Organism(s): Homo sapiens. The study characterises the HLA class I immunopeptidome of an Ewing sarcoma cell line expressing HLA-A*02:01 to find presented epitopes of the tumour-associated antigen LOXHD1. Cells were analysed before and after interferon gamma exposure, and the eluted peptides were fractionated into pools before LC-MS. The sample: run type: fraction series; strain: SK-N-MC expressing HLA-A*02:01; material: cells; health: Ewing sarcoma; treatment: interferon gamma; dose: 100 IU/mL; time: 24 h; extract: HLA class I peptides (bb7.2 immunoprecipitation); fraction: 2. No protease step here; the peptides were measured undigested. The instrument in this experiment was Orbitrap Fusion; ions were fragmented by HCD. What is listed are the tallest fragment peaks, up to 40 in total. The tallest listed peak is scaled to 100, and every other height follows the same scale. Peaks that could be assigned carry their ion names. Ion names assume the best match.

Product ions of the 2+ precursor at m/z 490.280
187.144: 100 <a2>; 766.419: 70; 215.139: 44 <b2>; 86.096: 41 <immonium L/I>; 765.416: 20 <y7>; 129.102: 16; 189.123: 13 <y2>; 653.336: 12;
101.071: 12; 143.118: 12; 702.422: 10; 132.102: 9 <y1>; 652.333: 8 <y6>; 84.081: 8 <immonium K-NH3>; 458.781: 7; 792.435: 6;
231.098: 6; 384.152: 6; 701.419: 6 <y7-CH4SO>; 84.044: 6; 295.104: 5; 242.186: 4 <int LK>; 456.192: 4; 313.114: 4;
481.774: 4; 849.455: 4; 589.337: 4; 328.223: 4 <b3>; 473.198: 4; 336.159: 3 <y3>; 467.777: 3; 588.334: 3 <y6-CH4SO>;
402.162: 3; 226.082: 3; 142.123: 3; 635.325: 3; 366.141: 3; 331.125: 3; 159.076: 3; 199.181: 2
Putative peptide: TLLKTSM(+15.99)GL
Est. probability: 0.99
Modified residues: oxidation on M7 | Share of listed intensity explained: 55% | Cleavages seen: 5 of 8 | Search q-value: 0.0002 | Protein match: SWI/SNF-related matrix-associated actin-dependent regulator of chromatin subfamily A containing DEAD/H box 1 (SMARCAD1, Q9H4L7) | Position in protein: 1018-1026 | Taxon: Homo sapiens